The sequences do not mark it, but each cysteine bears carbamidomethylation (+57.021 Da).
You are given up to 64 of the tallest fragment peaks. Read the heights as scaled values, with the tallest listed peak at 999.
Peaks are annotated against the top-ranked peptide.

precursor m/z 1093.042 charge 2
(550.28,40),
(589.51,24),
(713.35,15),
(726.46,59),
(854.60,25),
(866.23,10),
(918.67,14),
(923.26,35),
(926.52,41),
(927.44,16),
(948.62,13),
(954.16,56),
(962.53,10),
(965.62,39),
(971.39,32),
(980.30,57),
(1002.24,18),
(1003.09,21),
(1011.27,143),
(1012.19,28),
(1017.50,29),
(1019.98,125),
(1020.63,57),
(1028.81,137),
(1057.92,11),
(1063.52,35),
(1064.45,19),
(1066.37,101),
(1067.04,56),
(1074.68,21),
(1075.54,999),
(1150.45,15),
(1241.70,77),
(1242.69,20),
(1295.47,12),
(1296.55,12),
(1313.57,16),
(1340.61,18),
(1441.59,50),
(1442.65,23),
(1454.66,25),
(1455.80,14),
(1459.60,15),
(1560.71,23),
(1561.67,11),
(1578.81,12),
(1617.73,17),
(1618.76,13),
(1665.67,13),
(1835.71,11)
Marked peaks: b18-H2O++ = 1011.27 | y18++ = 1028.81 | b18++ or y18-H2O++ = 1019.98 | y11 = 1241.70 | y7 = 726.46 | y17++ = 980.30 | b12-H2O = 1441.59 | b8-H2O = 926.52 | b5-H2O = 550.28 | b9-H2O = 1063.52 | y16++ = 923.26 | y9 = 1017.50 | y8 = 854.60 | y13 = 1454.66 | y6 = 589.51 | y11 iso1 = 1242.69 | y13 iso1 = 1455.80
Call: EPNNLYNVHSYKHSGLANK
Confidence: very high
Close rivals: none close
Mods: none
Theoretical neutral mass: 2184.0712 Da

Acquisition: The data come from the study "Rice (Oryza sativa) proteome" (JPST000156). Organism: Oryza sativa. Digestion enzyme: trypsin. Recorded on LTQ Orbitrap. MS2 resolution: low (0.5 m/z tolerance).